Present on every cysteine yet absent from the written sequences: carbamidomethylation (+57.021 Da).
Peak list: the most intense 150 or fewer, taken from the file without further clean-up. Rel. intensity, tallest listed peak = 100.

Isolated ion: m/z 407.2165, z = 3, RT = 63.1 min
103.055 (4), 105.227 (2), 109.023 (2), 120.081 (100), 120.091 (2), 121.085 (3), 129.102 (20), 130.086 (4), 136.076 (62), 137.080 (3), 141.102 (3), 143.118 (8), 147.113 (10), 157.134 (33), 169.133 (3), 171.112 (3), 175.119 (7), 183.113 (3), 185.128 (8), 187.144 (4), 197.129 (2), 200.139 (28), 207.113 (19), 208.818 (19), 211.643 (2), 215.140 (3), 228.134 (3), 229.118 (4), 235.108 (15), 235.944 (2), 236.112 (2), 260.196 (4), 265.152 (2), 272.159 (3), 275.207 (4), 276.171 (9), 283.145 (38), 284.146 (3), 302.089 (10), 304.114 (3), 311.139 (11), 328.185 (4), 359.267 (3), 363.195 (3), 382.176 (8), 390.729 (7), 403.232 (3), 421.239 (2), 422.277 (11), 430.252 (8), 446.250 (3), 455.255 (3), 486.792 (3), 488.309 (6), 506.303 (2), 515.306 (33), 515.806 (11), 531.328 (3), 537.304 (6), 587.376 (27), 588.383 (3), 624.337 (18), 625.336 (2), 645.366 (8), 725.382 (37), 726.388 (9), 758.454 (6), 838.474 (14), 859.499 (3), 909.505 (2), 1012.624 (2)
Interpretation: FYALTSDFKK [confident]
Modified residues: none; Monoisotopic mass: 1218.6285 Da; Error: -0.7 ppm; Matched intensity: 66%; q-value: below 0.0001; Protein match: Peptidase M13 (BSQ49_11725, A0A3Q8CTP1); Position in protein: 74-83; Observed mass: 1218.628 Da; Order taken from the database: F1-Y2
Peak annotations:
147.113 → y1
275.207 → y2
422.277 → y3
211.643 → y3^2
537.304 → y4
624.337 → y5
725.382 → y6
363.195 → y6^2
838.474 → y7
909.505 → y8
455.255 → y8^2
311.139 → b2
382.176 → b3
129.102 → y1-H2O
130.086 → y1-NH3
446.250 → y8-H2O^2
283.145 → a2
157.134 → int(AL-CO)
185.128 → int(AL)
187.144 → int(LT-CO)
197.129 → int(LT-H2O)
207.113 → int(YA-CO)
215.140 → int(LT)
235.108 → int(YA)
276.171 → int(FK)
304.114 → int(TSD)
120.081 → imm F
136.076 → imm Y
121.085 → imm F iso1
137.080 → imm Y iso1
236.112 → int(YA) iso1
284.146 → a2 iso1
625.336 → y5 iso1
726.388 → y6 iso1

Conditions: Recorded for this sample: organism: Liquorilactobacillus hordei; strain: TMW 1.1822; material: whole culture cells; treatment: none (single culture); time: 10 hour; medium: water kefir medium. For digestion, trypsin was used. Data were collected with HCD fragmentation on Q Exactive HF.